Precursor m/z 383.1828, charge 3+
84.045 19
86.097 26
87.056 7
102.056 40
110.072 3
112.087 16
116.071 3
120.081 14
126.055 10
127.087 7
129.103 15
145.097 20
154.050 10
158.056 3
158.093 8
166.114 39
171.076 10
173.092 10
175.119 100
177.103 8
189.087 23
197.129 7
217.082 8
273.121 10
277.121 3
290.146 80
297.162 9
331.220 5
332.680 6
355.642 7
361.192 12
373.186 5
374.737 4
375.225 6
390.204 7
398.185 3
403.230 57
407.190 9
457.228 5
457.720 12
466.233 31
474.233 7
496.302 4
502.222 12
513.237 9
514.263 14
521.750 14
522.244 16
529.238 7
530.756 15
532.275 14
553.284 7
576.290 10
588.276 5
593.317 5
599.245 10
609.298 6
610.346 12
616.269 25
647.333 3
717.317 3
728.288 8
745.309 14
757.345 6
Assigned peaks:
y1 175.119
y2 290.146
y3 403.230
y4 532.275
y7 2+ 466.233
y8 2+ 530.756
b2 217.082
b3 373.186
b4 502.222
b5 616.269
b6 745.309
y1-NH3 158.093
y2-NH3 273.121
y4-H2O 514.263
y6-H2O 757.345
y7-H2O 2+ 457.228
y7-NH3 2+ 457.720
y8-H2O 2+ 521.750
y8-NH3 2+ 522.244
b5-NH3 599.245
b6-NH3 728.288
a2 189.087
a4 474.233
a5 588.276
a6 717.317
EREN internal 529.238
imm(E-H2O) 84.045
imm(L/I) 86.097
imm(N) 87.056
imm(E) 102.056
imm(R-NH3) 112.087
Candidate sequences:
1. SERENELDR | near certain, 99%
Modifications: none
Molecular formula: C44H74N16O20
Monoisotopic mass: 1146.5265 Da
Explained intensity: 68%
Backbone bonds with an ion: 8 of 8
Protein: Polyribonucleotide nucleotidyltransferase (pnp, Q0RDT1)
Organism: Frankia alni
Order not shown by the fragments: none

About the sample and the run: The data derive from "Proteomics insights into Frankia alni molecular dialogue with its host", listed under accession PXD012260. The analysed material came from Frankia alni ACN14a. Conditions of this sample: strain: ACN14a. The digest was prepared with trypsin. Run on Q Exactive.